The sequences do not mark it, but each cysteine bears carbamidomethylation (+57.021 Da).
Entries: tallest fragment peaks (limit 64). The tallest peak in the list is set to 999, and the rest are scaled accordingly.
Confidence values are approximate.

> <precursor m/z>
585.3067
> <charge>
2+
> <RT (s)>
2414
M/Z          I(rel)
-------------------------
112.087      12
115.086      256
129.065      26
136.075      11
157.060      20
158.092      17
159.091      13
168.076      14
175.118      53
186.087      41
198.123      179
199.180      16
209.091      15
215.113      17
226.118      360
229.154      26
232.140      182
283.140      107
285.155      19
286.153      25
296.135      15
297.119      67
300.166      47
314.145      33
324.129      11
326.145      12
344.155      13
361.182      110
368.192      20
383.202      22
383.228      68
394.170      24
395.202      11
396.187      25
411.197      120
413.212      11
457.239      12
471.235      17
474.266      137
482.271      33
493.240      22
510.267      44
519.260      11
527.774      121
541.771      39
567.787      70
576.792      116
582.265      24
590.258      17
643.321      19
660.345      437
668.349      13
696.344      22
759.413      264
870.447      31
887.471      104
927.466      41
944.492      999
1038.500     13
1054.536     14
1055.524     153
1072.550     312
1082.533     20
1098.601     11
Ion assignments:
| m/z | ion |
|---|---|
| 175.118 | y1 +R |
| 232.140 | y2 +G |
| 361.182 | y3 +E |
| 474.266 | y4 +I |
| 660.345 | y5 +W |
| 759.413 | y6 +V |
| 887.471 | y7 +Q |
| 944.492 | y8 +G |
| 1072.550 | y9 +Q |
| 226.118 | b2 +PQ |
| 283.140 | b3 +G |
| 411.197 | b4 +Q |
| 510.267 | b5 +V |
| 696.344 | b6 +W |
| 158.092 | y1-NH3 |
| 215.113 | y2-NH3 |
| 344.155 | y3-NH3 |
| 457.239 | y4-NH3 |
| 643.321 | y5-NH3 |
| 870.447 | y7-NH3 |
| 927.466 | y8-NH3 |
| 1054.536 | y9-H2O |
| 1055.524 | y9-NH3 |
| 527.774 | y9-H2O++ |
| 209.091 | b2-NH3 |
| 394.170 | b4-NH3 |
| 493.240 | b5-NH3 |
| 198.123 | a2 |
| 383.202 | a4 |
| 482.271 | a5 |
| 668.349 | a6 |
| 576.792 | p-NH3++ |
| 186.087 | int(QG) |
| 285.155 | int(GQV) |
| 286.153 | int(VW) |
| 314.145 | int(QGQ) |
| 413.212 | int(QGQV) |
| 471.235 | int(GQVW) |
| 112.087 | imm(R-NH3) |
| 159.091 | imm(W) |
Candidate: PQGQVWIEGR, probability 0.99
Modified residues: none
Chemical formula: C52H80N16O15
Matched intensity: 83%
Bonds covered: 9 of 9
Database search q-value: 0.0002
Termini: one end was not made by the enzyme
Residues the ladder does not order: none

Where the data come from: Sample conditions: organism: Brassica napus; material: rapeseed protein isolate; extract: alkaline extraction, acid precipitation, soluble at pH 7.2, ultrafiltration 3 kDa. The digesting enzyme was trypsin. Instrument: Orbitrap Exploris 480 (fragmentation by HCD).